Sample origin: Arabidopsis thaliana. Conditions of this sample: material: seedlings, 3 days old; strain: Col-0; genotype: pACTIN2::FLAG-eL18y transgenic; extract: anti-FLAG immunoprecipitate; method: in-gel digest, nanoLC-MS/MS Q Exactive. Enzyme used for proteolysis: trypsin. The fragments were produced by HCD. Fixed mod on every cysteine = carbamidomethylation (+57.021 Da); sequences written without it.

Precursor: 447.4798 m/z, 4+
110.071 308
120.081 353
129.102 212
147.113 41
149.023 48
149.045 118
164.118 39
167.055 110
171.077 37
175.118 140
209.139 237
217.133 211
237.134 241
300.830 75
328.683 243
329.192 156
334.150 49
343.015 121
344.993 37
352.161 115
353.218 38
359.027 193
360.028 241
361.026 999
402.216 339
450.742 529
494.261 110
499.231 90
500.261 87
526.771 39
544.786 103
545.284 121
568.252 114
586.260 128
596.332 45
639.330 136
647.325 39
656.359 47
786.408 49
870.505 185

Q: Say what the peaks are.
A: 110.071 [H immonium], 120.081 [F immonium], 175.118 [y1], 209.139 [a2], 237.134 [b2], 300.830 [y9+++], 328.683 [y7++], 329.192 [y3], 334.150 [b3-H2O], 352.161 [b3], 402.216 [y8++], 450.742 [y9++], 494.261 [y10++], 499.231 [b4], 544.786 [y11++], 545.284 [y11++ M+1], 568.252 [b5-H2O], 586.260 [b5], 639.330 [y7-NH3], 656.359 [y7], 786.408 [y8-NH3]

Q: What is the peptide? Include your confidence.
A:
1) HVDFSLTSPFGGGRPGR	almost certain, 99%

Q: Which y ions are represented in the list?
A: y1, y3, y7, y8, y9, y10 and y11.